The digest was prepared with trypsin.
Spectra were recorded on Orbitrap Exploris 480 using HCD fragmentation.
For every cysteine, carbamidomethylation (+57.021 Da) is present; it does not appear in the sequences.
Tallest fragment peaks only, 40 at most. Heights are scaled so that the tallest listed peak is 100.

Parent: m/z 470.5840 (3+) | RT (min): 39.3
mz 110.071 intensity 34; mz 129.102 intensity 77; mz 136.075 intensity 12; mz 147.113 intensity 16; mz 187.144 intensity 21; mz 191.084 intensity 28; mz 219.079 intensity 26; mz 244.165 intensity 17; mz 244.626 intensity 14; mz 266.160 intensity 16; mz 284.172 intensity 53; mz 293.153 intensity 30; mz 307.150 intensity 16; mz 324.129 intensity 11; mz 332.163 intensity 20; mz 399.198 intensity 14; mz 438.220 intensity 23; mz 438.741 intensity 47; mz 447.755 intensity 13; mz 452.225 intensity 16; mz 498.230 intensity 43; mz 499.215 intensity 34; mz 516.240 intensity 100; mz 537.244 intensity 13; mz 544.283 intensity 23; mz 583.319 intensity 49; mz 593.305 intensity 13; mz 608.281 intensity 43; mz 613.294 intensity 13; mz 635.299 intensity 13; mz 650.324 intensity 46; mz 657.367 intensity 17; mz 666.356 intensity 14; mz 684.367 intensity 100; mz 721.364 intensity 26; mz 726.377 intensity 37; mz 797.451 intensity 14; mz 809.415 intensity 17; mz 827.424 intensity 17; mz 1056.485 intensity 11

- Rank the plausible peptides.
  KADNSPLTIADHK, probability 99%

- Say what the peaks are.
  147.11 y1; 284.17 y2; 399.20 y3; 583.32 y5; 684.37 y6; 797.45 y7; 447.76 y8^2+; 516.24 b5; 613.29 b6; 307.15 b6^2+; 726.38 b7; 827.42 b8; 129.10 y1-18; 266.16 y2-18; 452.23 y4-18; 666.36 y6-18; 498.23 b5-18; 499.22 b5-17; 809.42 b8-18; 324.13 int ADH; 110.07 H immonium
Probably mixed in: M(+15.99)AIANTM(+15.99)R (2+, m/z 470.22): 219.08 b2; 332.16 b3; 537.24 y4; 608.28 y5; 721.36 y6